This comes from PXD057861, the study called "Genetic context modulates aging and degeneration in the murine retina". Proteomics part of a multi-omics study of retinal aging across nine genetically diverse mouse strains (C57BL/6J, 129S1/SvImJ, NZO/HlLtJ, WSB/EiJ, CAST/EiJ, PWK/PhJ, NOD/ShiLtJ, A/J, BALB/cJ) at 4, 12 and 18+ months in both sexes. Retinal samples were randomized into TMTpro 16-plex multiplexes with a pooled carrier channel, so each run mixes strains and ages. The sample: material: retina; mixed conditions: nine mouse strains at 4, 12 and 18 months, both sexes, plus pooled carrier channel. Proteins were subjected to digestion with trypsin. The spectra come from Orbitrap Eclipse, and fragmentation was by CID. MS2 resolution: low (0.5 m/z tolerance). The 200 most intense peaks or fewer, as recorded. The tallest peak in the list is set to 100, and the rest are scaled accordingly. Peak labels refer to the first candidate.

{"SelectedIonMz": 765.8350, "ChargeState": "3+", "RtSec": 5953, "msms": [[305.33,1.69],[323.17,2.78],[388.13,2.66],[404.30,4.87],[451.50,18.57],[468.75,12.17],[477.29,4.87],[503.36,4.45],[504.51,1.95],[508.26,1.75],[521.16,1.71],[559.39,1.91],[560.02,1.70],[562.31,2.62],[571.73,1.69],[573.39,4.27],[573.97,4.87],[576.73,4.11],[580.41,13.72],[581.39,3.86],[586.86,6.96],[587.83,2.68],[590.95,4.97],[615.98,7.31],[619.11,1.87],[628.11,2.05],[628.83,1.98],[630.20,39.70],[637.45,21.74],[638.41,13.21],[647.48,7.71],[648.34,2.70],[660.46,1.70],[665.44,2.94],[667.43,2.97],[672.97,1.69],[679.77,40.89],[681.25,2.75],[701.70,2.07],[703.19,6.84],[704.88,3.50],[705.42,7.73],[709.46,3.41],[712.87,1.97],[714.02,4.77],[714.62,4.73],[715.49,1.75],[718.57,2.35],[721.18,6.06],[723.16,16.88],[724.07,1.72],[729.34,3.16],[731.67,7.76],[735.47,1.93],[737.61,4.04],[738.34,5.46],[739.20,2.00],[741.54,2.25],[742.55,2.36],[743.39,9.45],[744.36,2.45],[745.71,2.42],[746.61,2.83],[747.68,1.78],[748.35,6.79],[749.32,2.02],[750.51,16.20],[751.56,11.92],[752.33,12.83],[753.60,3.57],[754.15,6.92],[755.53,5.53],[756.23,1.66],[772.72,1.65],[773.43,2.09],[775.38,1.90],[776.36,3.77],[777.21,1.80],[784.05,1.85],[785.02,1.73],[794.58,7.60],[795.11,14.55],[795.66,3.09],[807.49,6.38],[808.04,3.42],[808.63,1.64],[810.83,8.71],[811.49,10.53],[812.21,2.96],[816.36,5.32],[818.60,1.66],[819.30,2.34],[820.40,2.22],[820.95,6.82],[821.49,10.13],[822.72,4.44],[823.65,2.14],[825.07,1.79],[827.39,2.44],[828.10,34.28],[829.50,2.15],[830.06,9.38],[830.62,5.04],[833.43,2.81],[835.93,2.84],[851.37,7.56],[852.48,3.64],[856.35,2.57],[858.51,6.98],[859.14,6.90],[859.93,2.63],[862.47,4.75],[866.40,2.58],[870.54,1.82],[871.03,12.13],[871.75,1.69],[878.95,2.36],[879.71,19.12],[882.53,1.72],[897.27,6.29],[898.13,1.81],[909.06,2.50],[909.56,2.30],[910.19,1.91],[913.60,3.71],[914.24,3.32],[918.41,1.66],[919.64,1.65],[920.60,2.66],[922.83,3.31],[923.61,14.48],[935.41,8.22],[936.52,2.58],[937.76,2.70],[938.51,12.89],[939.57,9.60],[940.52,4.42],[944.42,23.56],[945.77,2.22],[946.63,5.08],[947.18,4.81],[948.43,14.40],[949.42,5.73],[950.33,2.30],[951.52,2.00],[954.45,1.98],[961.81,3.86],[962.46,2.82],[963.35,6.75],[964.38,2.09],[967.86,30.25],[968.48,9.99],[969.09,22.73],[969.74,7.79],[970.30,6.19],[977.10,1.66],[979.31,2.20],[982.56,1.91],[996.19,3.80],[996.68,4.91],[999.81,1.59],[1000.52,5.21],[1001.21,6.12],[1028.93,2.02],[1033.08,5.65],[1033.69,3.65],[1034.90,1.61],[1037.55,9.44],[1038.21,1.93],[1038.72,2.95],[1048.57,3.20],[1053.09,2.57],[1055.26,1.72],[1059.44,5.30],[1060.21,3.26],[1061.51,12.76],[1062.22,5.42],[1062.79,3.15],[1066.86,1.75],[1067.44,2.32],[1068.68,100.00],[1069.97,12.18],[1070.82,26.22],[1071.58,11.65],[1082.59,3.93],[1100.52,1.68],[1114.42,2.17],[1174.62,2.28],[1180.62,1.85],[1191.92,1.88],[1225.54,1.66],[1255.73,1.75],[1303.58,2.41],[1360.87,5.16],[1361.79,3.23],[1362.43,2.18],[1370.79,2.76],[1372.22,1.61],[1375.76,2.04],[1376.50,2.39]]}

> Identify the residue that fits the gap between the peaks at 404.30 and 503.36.
The gap is 99.06, which matches valine (V), residue mass 99.07.

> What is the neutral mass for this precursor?
2294.483 Da. Working: subtract the proton mass 1.00728 from the m/z, then multiply by 3.

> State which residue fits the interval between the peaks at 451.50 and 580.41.
Delta = 128.91; match: glutamate (E) (residue mass 129.04).

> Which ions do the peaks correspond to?
y1 +K(+304.21)	451.50
y2 +E	580.41
y3 +G	637.45
y4 +L	750.51
y6 +ST	938.51
y7 +V	1037.55
y10 +PLL	1360.87
b1 +(+304.21)-V	404.30
b2 +V	503.36
b6++	630.20
b7++ +V	679.77
b8++ +S	723.16
b10++ +TL	830.06
b2 iso1	504.51
y2 iso1	581.39
y6 iso1	939.57
y10 iso1	1361.79

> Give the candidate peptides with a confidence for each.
{"(+304.21)-VVK(+304.21)PLLVSTLGEK(+304.21)": "99%"}

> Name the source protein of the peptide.
Methyl-CpG-binding protein 2 (Mecp2, Q9Z2D6), residues 319 to 331.